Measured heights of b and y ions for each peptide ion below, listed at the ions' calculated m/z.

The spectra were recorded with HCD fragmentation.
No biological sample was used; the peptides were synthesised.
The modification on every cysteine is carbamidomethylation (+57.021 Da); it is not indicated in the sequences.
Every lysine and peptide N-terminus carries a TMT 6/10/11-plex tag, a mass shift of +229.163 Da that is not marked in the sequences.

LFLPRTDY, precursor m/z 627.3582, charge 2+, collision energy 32
182.081 5 [y1]
297.108 5 [y2]
343.254 19 [b1]
398.156 1 [y3]
428.784 12 [b5++]
479.308 4 [b6++]
490.323 21 [b2]
536.821 100 [b7++]
603.407 51 [b3]
651.310 12 [y5]
700.460 2 [b4]
764.394 7 [y6]
911.462 29 [y7]

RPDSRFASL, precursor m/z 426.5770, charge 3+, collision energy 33
132.102 38 [y1]
193.639 21 [b1++]
219.134 26 [y2]
242.166 1 [b2++]
299.679 100 [b3++]
343.195 2 [b4++]
386.271 3 [b1]
421.246 12 [b5++]
446.730 4 [y8++]
494.780 3 [b6++]
530.298 4 [b7++]
573.815 5 [b8++]
593.341 2 [y5]
598.351 3 [b3]
680.373 39 [y6]
795.400 4 [y7]
892.452 9 [y8]

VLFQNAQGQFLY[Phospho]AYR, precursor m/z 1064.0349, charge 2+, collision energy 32
175.119 36 [y1]
329.239 100 [b1]
338.182 10 [y2]
409.219 14 [y3]
442.323 74 [b2]
589.391 38 [b3]
652.249 11 [y4]
717.450 27 [b4]
765.333 9 [y5]
831.493 21 [b5]
902.530 18 [b6]
912.402 12 [y6]
1030.588 16 [b7]
1087.610 6 [b8]
1097.482 18 [y8]
1215.668 10 [b9]
1296.577 8 [y10]
1362.737 5 [b10]
1410.620 9 [y11]
1475.821 4 [b11]
1538.679 1 [y12]
1685.747 8 [y13]
1718.850 6 [b12]
1798.831 7 [y14]
1952.951 2 [b14]

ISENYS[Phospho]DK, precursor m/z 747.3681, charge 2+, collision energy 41
343.254 50 [b1]
376.276 100 [y1]
430.286 24 [b2]
491.303 12 [y2]
559.329 33 [b3]
673.372 29 [b4]
836.435 6 [b5]

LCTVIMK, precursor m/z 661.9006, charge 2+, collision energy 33
343.254 100 [b1]
376.276 66 [y1]
503.285 41 [b2]
507.316 73 [y2]
604.333 41 [b3]
620.400 71 [y3]
703.401 68 [b4]
719.469 32 [y4]
816.485 53 [b5]
820.516 32 [y5]
947.526 22 [b6]
980.547 61 [y6]

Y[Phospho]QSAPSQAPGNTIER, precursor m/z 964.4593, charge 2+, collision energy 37
175.119 91 [y1]
304.162 18 [y2]
417.246 14 [y3]
473.200 77 [b1]
518.293 15 [y4]
585.299 2 [y11++]
601.258 53 [b2]
632.336 7 [y5]
688.290 46 [b3]
689.358 6 [y6]
759.328 92 [b4]
786.410 100 [y7]
856.380 5 [b5]
857.448 37 [y8]
943.412 8 [b6]
985.506 9 [y9]
1071.471 24 [b7]
1142.508 35 [b8]
1169.591 97 [y11]
1240.628 24 [y12]
1327.660 27 [y13]
1410.625 2 [b11]
1455.719 18 [y14]
1753.800 8 [b14]

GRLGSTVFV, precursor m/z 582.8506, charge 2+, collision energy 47
118.086 30 [y1]
265.155 100 [y2]
287.192 23 [b1]
307.203 18 [b4++]
350.719 42 [b5++]
364.223 10 [y3]
401.243 86 [b6++]
443.293 36 [b2]
450.777 23 [b7++]
524.311 8 [b8++]
556.377 15 [b3]
613.398 14 [b4]
700.430 21 [b5]
722.408 10 [y7]
801.478 63 [b6]
900.546 11 [b7]

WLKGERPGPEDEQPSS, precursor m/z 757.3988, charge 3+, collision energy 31
193.082 5 [y2]
290.135 55 [y3]
416.250 2 [b1]
418.193 1 [y4]
443.799 1 [b3++]
536.831 3 [b5++]
614.882 5 [b6++]
691.919 1 [b8++]
804.967 3 [b10++]
862.480 17 [b11++]
927.002 26 [b12++]
991.031 100 [b13++]
1042.432 2 [y10]

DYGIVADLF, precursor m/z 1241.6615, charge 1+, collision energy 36
345.197 38 [b1]
508.260 21 [b2]
565.282 100 [b3]
677.387 5 [y6]
678.366 60 [b4]
777.434 28 [b5]
848.472 11 [b6]
963.498 41 [b7]
1076.583 3 [b8]

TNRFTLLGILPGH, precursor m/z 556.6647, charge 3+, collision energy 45
156.077 100 [y1]
213.098 32 [y2]
301.185 5 [b3++]
310.151 22 [y3]
331.218 2 [b1]
423.235 1 [y4]
425.243 8 [b5++]
445.261 2 [b2]
481.785 11 [b6++]
538.327 13 [b7++]
566.837 54 [b8++]
601.362 2 [b3]
623.379 8 [b9++]
849.478 2 [b5]
962.562 2 [b6]
1075.646 1 [b7]
1132.668 13 [b8]
1245.752 2 [b9]

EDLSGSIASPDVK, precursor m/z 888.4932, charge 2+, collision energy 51
359.213 30 [b1]
376.276 20 [y1]
474.240 100 [b2]
475.344 18 [y2]
587.324 14 [b3]
590.371 2 [y3]
674.356 12 [b4]
687.424 4 [y4]
731.377 14 [b5]
774.456 1 [y5]
818.409 13 [b6]
931.493 2 [b7]
1002.531 1 [b8]

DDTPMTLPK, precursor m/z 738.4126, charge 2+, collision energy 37
345.197 18 [b1]
376.276 20 [y1]
460.224 61 [b2]
473.328 100 [y2]
561.272 22 [b3]
586.413 8 [y3]
687.460 5 [y4]
789.365 12 [b5]
890.413 23 [b6]
915.553 19 [y6]
1003.497 20 [b7]
1016.601 11 [y7]